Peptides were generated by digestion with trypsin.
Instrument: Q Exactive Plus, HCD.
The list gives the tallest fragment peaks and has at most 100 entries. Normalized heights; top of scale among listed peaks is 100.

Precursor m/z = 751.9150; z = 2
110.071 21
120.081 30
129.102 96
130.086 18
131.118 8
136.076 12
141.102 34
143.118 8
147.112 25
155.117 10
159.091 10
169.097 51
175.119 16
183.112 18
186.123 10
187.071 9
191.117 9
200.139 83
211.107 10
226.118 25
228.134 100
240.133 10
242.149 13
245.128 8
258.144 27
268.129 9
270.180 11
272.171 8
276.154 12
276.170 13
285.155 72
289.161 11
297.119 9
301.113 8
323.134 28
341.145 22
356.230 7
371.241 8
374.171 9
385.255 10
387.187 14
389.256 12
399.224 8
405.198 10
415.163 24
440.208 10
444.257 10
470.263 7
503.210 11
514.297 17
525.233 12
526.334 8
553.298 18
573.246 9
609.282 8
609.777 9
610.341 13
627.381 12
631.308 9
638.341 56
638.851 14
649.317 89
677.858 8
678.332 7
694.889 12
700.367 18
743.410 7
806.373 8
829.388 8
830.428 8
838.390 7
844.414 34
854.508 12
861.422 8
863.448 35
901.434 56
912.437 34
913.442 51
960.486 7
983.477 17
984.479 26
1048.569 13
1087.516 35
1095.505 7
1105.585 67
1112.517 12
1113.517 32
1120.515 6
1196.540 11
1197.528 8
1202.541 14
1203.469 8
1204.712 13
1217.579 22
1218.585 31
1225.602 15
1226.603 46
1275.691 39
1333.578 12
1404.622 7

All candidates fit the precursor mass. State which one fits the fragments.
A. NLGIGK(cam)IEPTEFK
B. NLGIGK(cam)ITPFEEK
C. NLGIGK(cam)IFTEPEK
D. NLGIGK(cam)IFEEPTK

B
The matched b and y ions number 10 for A, 13 for B, 11 for C and 10 for D.

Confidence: 90%
Ion assignments: {"147.112": "y1 +K", "276.154": "y2 +E", "405.198": "y3 +E", "649.317": "y5 +PF", "863.448": "y7 +IT", "1048.569": "y8 +K(cam)", "1105.585": "y9 +G", "553.298": "y9^2", "1275.691": "y11 +GI", "694.889": "y12^2 +L", "228.134": "b2 +NL", "285.155": "b3 +G", "854.508": "b8", "129.102": "y1-H2O", "130.086": "y1-NH3", "258.144": "y2-H2O", "387.187": "y3-H2O", "631.308": "y5-H2O", "211.107": "b2-NH3", "268.129": "b3-NH3", "200.139": "a2", "356.230": "int(IGK(cam))", "374.171": "int(PFE)", "503.210": "int(PFEE)", "120.081": "imm(F)"}